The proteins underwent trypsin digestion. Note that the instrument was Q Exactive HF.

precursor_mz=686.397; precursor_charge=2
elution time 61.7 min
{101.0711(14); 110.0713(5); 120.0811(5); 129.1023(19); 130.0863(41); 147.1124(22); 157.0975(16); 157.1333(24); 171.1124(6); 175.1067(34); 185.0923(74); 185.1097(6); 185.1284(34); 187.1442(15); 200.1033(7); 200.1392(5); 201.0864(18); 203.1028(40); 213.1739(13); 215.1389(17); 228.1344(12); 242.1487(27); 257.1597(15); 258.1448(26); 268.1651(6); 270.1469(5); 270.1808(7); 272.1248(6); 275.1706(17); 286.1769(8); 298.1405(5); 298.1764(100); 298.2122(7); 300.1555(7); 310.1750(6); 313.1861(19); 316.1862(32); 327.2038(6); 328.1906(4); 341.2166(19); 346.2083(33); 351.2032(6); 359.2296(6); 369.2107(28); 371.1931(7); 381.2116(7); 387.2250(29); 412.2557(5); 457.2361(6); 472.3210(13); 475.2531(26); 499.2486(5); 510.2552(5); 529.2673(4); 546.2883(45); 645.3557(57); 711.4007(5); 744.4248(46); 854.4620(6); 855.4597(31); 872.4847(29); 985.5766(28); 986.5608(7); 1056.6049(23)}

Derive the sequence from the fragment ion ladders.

The precursor, m/z 686.397 with charge state 2+, has neutral mass 1370.779 Da.

The y series is read from the C-terminus and starts from water plus a proton (19.018):
y1 147.1124: +128.0946 = K
y2 275.1706: +128.0582 = Q
y3 346.2083: +71.0377 = A
y4 475.2531: +129.0448 = E
y5 546.2883: +71.0352 = A
y6 645.3557: +99.0674 = V
y7 744.4248: +99.0691 = V
y8 872.4847: +128.0599 = Q
y9 985.5766: +113.0919 = L/I
y10 1056.6049: +71.0283 = A
Subtract the last y ion from the whole peptide (MH+): 315.18 = a stretch that the mass alone does not identify

Stepping through the b ions from the N-terminus, beginning from a proton (1.007):
b2 203.1028: +202.0955 = a gap (could be A + M, or T + T, in either order)
b3 316.1862: +113.0834 = L/I
b4 387.2250: +71.0388 = A

That gives (202.0955 Da)LALQVVAEAQK; these steps do not settle the rest. Each L may be isoleucine.

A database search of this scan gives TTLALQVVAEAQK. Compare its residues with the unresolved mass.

The gap of 202.0955 is TT, calculated 202.095.
Peptide mass: 1370.777 Da (calculated).

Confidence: very high, 99%
Interpreted peaks: y1 at 147.1124; y2 at 275.1706; y3 at 346.2083; y4 at 475.2531; y5 at 546.2883; y6 at 645.3557; y7 at 744.4248; y8 at 872.4847; y9 at 985.5766; y10 at 1056.6049; b2 at 203.1028; b3 at 316.1862; b4 at 387.2250; y1-H2O at 129.1023; y1-NH3 at 130.0863; y2-H2O at 257.1597; y2-NH3 at 258.1448; y4-H2O at 457.2361; y5-NH3 at 529.2673; y8-NH3 at 855.4597; b2-H2O at 185.0923; b3-H2O at 298.1764; b4-H2O at 369.2107; a2 at 175.1067; a4 at 359.2296; int. LA-CO at 157.1333; int. VA at 171.1124; int. LA at 185.1284; int. TL-CO at 187.1442; int. AQ at 200.1033; int. QV-CO at 200.1392; int. AE at 201.0864; int. TL at 215.1389; int. QV at 228.1344; int. LQ at 242.1487; int. TLA-H2O at 268.1651; int. VVA at 270.1808; int. AEA at 272.1248; int. TLA at 286.1769; int. LAL at 298.2122; int. VAE at 300.1555; int. ALQ at 313.1861; int. QVV at 327.2038; int. LQV at 341.2166; int. VAEA at 371.1931; int. ALQV at 412.2557; Q immonium at 101.0711